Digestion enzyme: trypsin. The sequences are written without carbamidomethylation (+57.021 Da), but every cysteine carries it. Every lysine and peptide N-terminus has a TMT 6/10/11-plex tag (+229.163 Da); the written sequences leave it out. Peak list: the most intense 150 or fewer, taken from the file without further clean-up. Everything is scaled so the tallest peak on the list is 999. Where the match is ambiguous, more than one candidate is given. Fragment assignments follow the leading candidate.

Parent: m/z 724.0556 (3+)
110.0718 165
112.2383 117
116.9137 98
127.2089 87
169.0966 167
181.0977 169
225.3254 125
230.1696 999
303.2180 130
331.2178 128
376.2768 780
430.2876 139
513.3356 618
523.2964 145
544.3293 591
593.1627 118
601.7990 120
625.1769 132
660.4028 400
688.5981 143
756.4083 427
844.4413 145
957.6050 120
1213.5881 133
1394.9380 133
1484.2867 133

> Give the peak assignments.
y1 (376.28); y2 (513.34); y3 (660.40); b1 (331.22); b2 (430.29); b3 (544.33); b5 (756.41); b10 (1213.59); int PA (169.10); Imm-H (110.07); whole tag (230.17)

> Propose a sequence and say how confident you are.
- TVNPDSPASDPTVFHK (99%)

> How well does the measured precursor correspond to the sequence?
Against the calculated m/z of 724.0563, the error is -1.0 ppm.

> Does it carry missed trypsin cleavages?
Count: 0.

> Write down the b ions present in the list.
b1, b2, b3, b5 and b10.